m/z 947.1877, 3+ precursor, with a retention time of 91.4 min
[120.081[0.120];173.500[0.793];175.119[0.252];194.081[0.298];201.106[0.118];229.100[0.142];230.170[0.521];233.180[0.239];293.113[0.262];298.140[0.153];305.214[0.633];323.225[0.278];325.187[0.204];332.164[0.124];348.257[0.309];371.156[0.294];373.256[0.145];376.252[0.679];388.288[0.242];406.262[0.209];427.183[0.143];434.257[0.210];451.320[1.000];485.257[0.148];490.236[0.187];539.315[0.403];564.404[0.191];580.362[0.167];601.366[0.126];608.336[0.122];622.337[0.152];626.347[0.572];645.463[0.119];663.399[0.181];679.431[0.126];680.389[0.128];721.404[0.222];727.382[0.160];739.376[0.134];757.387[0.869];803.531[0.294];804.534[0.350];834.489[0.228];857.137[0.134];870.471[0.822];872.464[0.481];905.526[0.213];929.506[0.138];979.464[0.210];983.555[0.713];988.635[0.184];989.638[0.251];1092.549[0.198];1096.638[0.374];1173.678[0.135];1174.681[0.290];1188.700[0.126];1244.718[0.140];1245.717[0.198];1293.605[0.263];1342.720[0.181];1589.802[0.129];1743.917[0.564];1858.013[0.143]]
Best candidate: [TMTpro]-AYSMILLPAEEEAAVGARPDK[TMTpro]
Confidence: high
Close rivals: nothing close
Error: -1.2 ppm
Share of listed intensity explained: 46%
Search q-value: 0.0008
Neutral mass: 2838.541 Da
Identified fragments:
y1	451.320
y3	663.399
y9	1188.700
y14	1743.917
y14^2+	872.464
b1	376.252
b2	539.315
b3	626.347
b4	757.387
b5	870.471
b6	983.555
b7	1096.638
b3-H2O	608.336
b4-H2O	739.376
a1	348.257
internal PAE	298.140
internal SMI	332.164
internal PAEE	427.183
tag ion	305.214

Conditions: The sample comes from Rattus norvegicus. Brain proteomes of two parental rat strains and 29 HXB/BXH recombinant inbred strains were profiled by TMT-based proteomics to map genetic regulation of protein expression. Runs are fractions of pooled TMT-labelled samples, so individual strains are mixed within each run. Recorded for this sample: material: whole brain. Cleavage enzyme: trypsin. Fragmentation by HCD; spectra measured on Orbitrap Fusion.